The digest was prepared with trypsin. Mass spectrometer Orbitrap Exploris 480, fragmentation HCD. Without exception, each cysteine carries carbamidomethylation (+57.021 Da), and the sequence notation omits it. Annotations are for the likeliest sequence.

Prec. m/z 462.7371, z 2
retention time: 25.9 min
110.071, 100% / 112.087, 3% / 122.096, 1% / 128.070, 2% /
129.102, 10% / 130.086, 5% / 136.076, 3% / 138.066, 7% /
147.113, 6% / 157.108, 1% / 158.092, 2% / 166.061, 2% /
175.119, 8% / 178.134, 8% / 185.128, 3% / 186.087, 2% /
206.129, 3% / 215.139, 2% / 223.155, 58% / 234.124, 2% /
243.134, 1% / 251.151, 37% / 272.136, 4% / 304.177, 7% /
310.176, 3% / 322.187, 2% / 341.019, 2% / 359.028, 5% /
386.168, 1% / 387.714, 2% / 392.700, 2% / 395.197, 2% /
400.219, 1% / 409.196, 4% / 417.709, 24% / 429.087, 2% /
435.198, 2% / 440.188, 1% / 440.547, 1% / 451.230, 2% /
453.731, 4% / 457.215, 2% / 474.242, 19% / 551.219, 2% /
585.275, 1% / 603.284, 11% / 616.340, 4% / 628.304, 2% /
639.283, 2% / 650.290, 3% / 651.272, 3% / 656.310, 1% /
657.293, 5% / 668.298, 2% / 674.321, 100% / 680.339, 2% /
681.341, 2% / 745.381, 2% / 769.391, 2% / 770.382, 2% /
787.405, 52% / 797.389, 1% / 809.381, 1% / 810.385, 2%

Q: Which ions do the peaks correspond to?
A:
- y1, 175.119
- y4, 474.242
- y5, 603.284
- y6, 674.321
- y7, 787.405
- b2, 251.151
- b3, 322.187
- b4, 451.230
- y1-18, 157.108
- y1-17, 158.092
- y2-17, 272.136
- y4-17, 457.215
- y5-18, 585.275
- y6-18, 656.310
- y6-17, 657.293
- y7-18, 769.391
- y7-17, 770.382
- b3-18, 304.177
- a2, 223.155
- p-18^2+, 453.731
- internal LA, 185.128
- internal GQ, 186.087
- internal AEGQ, 386.168
- imm. H, 110.071
- imm. R-17, 112.087

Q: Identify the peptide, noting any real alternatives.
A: HLAEGQNR, 0.99

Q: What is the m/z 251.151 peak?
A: m/z 251.151 is assigned as b2, that is, the first 2 residues (HL), charge 1+.